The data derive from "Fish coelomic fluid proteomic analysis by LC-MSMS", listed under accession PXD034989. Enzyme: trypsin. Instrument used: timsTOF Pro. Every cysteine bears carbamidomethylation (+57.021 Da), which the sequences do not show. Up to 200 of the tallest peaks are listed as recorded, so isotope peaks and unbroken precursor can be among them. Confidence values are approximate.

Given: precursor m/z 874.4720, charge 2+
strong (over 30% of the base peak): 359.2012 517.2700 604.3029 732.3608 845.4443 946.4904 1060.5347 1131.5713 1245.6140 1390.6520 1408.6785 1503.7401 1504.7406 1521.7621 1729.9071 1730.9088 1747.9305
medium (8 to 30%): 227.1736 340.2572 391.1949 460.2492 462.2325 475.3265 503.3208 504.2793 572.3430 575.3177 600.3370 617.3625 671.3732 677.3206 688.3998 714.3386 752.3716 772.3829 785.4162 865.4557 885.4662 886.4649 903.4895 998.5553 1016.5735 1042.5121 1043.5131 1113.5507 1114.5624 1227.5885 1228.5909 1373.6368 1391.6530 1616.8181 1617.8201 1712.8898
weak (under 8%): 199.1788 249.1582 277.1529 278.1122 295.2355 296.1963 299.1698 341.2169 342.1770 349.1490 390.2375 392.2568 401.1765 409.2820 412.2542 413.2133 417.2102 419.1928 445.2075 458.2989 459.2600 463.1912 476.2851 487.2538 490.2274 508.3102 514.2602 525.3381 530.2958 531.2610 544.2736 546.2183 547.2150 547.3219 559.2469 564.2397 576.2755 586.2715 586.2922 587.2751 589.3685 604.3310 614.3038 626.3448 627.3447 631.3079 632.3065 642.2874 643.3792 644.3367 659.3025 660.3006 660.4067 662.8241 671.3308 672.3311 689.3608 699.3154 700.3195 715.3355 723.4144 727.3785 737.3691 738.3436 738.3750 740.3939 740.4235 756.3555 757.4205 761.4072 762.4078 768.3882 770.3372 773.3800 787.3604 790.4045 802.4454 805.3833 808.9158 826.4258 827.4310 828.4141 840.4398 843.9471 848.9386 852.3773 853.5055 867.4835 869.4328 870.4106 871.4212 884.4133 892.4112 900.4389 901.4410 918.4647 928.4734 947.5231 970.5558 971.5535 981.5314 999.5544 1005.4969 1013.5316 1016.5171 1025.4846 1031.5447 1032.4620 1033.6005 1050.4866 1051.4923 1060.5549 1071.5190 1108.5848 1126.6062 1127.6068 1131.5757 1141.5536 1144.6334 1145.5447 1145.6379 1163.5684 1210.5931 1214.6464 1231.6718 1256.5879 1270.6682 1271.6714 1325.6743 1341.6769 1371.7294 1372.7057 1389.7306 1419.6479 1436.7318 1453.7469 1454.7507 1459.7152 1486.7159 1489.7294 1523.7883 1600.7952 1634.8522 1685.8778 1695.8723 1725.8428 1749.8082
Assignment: LLIYNANTLQSGTPSR [almost certain]
Elemental formula: C76H126N22O25 | Precursor mass error: +1.7 ppm | Cleavages seen: 13 of 15 | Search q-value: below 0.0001 | Measured neutral mass: 1746.929 Da
Annotated peaks: 359.2012 [y3], 460.2492 [y4], 517.2700 [y5], 604.3029 [y6], 732.3608 [y7], 845.4443 [y8], 946.4904 [y9], 1060.5347 [y10], 1131.5713 [y11], 1245.6140 [y12], 1408.6785 [y13], 1521.7621 [y14], 1634.8522 [y15], 227.1736 [b2], 340.2572 [b3], 503.3208 [b4], 617.3625 [b5], 688.3998 [b6], 802.4454 [b7], 903.4895 [b8], 1016.5735 [b9], 1144.6334 [b10], 1231.6718 [b11], 1389.7306 [b13], 342.1770 [y3-NH3], 586.2922 [y6-H2O], 828.4141 [y8-NH3], 928.4734 [y9-H2O], 1113.5507 [y11-H2O], 614.3038 [y12-H2O²⁺], 1503.7401 [y14-H2O], 752.3716 [y14-H2O²⁺], 808.9158 [y15-H2O²⁺], 600.3370 [b5-NH3], 671.3732 [b6-NH3], 785.4162 [b7-NH3], 998.5553 [b9-H2O], 1214.6464 [b11-NH3], 1270.6682 [b12-H2O], 1371.7294 [b13-H2O], 1372.7057 [b13-NH3], 199.1788 [a2], 475.3265 [a4], 589.3685 [a5], 660.4067 [a6], 865.4557 [precursor-H2O²⁺], 1747.9305 [precursor], 249.1582 [internal IY-CO], 277.1529 [internal IY], 278.1122 [internal YN], 349.1490 [internal YNA], 390.2375 [internal LIY], 391.1949 [internal IYN], 401.1765 [internal NANT], 462.2325 [internal IYNA], 463.1912 [internal YNAN], 504.2793 [internal LIYN], 999.5544 [b9-H2O 13C], 1114.5624 [y11-H2O 13C], 1145.6379 [b10 13C], 1271.6714 [b12-H2O 13C], 1504.7406 [y14-H2O 13C]